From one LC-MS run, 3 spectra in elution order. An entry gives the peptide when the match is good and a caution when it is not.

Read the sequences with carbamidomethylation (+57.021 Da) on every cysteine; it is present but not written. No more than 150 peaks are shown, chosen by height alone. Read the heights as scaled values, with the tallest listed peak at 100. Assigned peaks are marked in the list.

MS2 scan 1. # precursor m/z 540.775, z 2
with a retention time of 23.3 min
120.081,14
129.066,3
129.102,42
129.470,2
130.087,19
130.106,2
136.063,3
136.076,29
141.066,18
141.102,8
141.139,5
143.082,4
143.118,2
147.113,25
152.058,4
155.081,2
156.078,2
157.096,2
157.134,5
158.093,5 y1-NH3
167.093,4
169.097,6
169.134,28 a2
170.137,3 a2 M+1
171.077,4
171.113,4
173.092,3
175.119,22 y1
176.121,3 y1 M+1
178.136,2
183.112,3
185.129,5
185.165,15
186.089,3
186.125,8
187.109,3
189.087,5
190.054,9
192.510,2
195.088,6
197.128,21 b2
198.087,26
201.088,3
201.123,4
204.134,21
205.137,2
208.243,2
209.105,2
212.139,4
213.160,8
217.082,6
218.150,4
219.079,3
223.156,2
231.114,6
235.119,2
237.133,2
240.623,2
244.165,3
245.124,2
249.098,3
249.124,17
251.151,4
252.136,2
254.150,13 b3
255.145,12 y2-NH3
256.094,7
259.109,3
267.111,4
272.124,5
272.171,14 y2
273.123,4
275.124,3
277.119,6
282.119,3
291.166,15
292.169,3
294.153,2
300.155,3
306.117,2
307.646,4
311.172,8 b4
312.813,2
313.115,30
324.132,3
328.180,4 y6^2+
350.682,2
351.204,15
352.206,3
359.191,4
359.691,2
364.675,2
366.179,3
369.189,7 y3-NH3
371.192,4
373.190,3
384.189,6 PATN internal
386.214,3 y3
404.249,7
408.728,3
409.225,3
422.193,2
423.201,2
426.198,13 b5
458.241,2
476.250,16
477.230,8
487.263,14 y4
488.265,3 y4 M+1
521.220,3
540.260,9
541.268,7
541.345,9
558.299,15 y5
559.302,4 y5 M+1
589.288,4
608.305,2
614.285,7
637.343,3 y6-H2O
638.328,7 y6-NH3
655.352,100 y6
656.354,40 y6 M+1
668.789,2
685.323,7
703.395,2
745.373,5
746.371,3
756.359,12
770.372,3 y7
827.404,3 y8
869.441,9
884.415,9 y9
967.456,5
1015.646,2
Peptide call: (+26)-LGGGDPATNPR - good

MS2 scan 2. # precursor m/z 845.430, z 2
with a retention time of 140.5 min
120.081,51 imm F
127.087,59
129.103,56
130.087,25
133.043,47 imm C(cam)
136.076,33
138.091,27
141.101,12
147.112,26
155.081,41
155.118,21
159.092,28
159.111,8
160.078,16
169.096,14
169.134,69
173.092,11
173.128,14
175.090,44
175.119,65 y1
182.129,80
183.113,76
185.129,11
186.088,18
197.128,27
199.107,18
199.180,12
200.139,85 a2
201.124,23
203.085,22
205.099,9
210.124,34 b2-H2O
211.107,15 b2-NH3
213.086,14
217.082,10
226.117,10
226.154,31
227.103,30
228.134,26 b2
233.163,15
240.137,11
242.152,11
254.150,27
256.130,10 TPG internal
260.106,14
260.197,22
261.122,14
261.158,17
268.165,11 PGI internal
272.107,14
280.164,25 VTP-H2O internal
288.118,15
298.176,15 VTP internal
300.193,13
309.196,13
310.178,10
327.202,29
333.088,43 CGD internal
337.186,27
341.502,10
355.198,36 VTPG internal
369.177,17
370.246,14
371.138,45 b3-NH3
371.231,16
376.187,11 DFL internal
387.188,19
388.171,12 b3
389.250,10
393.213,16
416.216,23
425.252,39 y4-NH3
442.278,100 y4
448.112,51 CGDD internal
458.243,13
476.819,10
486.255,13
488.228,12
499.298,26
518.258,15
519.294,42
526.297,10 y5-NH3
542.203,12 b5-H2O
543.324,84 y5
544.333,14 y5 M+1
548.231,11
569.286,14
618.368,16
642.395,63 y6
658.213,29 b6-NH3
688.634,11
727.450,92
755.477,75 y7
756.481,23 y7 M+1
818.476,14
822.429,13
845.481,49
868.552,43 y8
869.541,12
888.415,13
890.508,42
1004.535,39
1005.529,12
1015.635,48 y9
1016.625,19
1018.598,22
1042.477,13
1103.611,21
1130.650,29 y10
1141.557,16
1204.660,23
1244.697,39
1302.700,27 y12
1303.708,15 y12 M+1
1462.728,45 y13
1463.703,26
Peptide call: QVCGDDFLLVTPGIR - good

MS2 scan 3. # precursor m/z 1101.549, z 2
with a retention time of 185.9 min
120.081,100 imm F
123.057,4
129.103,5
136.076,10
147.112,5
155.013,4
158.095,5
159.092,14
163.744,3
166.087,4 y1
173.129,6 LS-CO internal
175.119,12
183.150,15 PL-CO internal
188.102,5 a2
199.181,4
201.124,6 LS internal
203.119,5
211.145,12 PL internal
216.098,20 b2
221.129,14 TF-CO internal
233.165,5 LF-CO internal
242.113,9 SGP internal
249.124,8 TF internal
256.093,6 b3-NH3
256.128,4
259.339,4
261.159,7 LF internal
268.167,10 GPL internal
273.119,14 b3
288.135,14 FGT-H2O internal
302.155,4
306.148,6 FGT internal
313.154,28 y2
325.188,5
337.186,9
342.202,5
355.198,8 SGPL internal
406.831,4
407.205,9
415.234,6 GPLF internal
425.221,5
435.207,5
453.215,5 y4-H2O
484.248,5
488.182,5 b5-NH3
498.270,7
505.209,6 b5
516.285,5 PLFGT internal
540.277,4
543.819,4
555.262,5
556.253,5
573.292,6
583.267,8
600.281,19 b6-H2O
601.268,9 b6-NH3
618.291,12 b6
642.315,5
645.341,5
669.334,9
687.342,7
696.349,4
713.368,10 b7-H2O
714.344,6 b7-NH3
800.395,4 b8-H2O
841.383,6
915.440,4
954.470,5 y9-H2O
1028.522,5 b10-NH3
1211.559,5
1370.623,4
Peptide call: NTGMTLLSNIGGASGPLFGTFF - fair or NTGMTLLSNIGGASGPFLGTFF - speculative
The order of two neighbouring residues is in doubt.

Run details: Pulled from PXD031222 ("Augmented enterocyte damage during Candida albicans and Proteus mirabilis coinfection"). The study's record names Candida albicans and Proteus mirabilis HI4320. Conditions of this sample: strain: HI4320; medium: KBM cell culture medium; treatment: none (unconditioned medium); time: 5 h. Digestion enzyme: trypsin. Instrument of acquisition: Q Exactive HF.